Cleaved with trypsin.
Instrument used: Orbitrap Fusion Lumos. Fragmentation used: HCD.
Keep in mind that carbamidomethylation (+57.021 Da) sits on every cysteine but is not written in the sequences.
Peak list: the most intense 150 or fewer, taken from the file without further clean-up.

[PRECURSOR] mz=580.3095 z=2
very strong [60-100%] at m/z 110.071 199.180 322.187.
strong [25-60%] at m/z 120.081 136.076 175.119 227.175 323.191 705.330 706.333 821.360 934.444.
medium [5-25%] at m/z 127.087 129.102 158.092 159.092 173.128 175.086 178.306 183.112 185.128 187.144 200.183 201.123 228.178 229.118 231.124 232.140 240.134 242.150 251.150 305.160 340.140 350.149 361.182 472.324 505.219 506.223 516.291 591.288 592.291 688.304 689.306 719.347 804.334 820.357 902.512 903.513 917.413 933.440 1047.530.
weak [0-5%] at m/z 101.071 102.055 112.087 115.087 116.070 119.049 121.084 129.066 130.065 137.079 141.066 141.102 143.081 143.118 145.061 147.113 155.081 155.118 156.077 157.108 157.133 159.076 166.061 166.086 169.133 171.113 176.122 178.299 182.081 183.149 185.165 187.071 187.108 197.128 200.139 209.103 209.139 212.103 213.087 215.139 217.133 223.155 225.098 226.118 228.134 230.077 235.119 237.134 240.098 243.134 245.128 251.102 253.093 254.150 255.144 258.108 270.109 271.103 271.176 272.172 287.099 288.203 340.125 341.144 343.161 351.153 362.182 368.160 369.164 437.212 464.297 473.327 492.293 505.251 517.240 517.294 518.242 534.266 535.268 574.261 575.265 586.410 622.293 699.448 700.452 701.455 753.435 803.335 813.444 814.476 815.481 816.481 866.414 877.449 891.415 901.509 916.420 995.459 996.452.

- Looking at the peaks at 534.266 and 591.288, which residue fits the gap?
  The two peaks differ by 57.022; this matches glycine (G), residue mass 57.021.

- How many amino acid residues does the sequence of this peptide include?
  10 residues in total.

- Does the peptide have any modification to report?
  No modification to report.

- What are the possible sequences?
  LILDNGPDFR (prob. 99%)

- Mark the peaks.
  immonium R-NH3 (112.087); immonium F (120.081); immonium F 13C (121.084); y1-H2O (157.108); y1-NH3 (158.092); y1 (175.119); y1 13C (176.122); a2 (199.180); a2 13C (200.183); b2 (227.175); b2 13C (228.178); int GPD (270.109); int DNG (287.099); y2-NH3 (305.160); y2 (322.187); y2 13C (323.191); int LDN (343.161); y3 (437.212); y4-NH3 (517.240); y4 (534.266); y5-NH3 (574.261); y5 (591.288); y6-NH3 (688.304); y6 (705.330); y7-NH3 (803.335); y7 (820.357); y8-NH3 (916.420); y8 (933.440)
Apparently also in the isolation window: GSLSDNIALIR, charge 2, m/z 579.83; its peaks: b2 (145.061); y2 (288.203); y4 (472.324); y6 (699.448); y7 (814.476); y8 (901.509)